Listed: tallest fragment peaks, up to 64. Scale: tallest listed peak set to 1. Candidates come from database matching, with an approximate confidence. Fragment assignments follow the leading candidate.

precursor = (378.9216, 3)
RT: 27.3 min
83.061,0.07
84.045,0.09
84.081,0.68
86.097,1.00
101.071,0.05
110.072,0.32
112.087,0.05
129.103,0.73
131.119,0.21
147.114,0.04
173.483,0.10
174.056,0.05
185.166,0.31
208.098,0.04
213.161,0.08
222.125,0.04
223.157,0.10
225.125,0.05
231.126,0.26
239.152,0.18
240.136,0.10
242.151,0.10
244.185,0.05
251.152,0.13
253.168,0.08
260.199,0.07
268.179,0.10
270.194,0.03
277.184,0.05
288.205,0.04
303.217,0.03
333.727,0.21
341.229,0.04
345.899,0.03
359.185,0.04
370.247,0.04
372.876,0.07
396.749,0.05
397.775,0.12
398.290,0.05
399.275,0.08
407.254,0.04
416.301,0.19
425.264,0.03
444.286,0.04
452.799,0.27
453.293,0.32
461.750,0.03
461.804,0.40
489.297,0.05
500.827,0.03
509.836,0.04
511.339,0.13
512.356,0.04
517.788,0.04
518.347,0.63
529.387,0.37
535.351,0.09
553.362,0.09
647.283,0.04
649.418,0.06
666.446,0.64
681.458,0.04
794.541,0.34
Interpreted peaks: 260.199 -> y2; 416.301 -> y3; 529.387 -> y4; 666.446 -> y5; 333.727 -> y5(2+); 794.541 -> y6; 397.775 -> y6(2+); 461.804 -> y7(2+); 518.347 -> y8(2+); 345.899 -> y8(3+); 213.161 -> b2; 398.290 -> y3-H2O; 399.275 -> y3-NH3; 512.356 -> y4-NH3; 649.418 -> y5-NH3; 453.293 -> y7-NH3(2+); 509.836 -> y8-NH3(2+); 185.166 -> a2; 223.157 -> internal HL-CO; 242.151 -> internal LQ; 251.152 -> internal HL; 270.194 -> internal LR; 370.247 -> internal LQK; 407.254 -> internal HLR; 535.351 -> internal KHLR; 84.045 -> immonium Q-NH3; 84.081 -> immonium K-NH3; 86.097 -> immonium L/I; 101.071 -> immonium Q; 110.072 -> immonium H; 112.087 -> immonium R-NH3
Candidate: VLQKHLRKL (99%)
PTMs: none | Elemental formula: C52H95N17O11 | Calculated monoisotopic mass: 1133.7397 Da | Explained intensity: 68% | From protein: Cytoplasmic dynein 1 heavy chain 1 (DYNC1H1, Q14204)

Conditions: Species of origin: Homo sapiens. HLA-I complexes from SK-N-MC/HLA-A*02:01 cells were immunoprecipitated (bb7.2 then w6/32) and acid-eluted. Peptides were fractionated on monolithic C18 RP-HPLC into pools, then analysed label-free on an Orbitrap Fusion. The experiment did not involve protease digestion of the sample. Fragmentation was carried out by HCD, with Orbitrap Fusion as the instrument.